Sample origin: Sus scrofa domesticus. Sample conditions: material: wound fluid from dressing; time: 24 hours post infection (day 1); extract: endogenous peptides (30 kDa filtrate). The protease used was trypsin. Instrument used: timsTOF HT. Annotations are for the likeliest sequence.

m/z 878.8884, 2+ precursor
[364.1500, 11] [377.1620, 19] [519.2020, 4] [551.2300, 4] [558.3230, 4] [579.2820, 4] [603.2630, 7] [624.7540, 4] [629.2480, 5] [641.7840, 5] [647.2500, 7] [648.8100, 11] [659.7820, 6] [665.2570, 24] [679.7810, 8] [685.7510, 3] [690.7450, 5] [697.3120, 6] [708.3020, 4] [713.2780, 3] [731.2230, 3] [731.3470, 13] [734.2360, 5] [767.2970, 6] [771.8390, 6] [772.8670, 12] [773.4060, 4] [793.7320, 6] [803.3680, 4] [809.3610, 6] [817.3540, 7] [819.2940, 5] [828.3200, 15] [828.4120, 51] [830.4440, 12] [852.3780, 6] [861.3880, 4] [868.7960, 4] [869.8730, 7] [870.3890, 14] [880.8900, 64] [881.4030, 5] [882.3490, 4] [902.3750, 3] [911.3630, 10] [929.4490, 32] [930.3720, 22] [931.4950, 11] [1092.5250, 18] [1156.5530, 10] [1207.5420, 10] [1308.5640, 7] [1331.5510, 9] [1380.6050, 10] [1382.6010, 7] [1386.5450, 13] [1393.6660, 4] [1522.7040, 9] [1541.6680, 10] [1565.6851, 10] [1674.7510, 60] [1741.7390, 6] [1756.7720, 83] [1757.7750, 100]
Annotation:
377.16,y4
603.26,y6
731.35,y7
828.41,y8
929.45,y9
1092.53,y10
1207.54,y11
697.31,y12^2
364.15,b3
665.26,b5
828.32,b6
1380.61,b11
1522.70,y13-H2O
647.25,b5-H2O
911.36,b7-H2O
817.35,b14-H2O^2
869.87,precursor-H2O^2
870.39,precursor-NH3^2
1756.77,precursor
1757.78,precursor 13C
Top candidate: TDFWDYTPKPEPSSS (high)
PTMs: none; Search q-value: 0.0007; Species: Sus scrofa; Measured neutral mass: 1755.762 Da; Cleavage: one end was not made by the enzyme; Order not fixed by the main ion series: T1-F3, P10-E11, P12-S15